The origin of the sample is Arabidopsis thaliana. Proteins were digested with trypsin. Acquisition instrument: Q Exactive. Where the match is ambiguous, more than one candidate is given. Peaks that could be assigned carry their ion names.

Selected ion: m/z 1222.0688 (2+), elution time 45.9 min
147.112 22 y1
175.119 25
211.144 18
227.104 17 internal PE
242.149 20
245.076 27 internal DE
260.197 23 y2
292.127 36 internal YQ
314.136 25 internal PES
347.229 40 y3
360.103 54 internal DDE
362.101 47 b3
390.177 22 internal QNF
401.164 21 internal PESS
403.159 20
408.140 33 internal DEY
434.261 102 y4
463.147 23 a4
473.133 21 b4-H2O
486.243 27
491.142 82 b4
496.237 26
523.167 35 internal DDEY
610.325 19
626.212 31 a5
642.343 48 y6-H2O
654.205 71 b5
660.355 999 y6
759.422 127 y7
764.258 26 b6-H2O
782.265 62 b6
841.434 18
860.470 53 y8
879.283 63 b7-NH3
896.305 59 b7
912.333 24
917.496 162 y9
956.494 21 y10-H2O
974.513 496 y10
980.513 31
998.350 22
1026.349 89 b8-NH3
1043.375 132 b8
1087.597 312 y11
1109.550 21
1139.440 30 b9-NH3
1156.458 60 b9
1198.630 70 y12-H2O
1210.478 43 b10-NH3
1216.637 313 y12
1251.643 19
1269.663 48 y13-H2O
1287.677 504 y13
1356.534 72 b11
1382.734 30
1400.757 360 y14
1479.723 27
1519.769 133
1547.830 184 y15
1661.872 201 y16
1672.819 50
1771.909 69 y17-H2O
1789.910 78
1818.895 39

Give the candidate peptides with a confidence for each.
1. MDDEYQNFLAELGGTVPESSLK	99%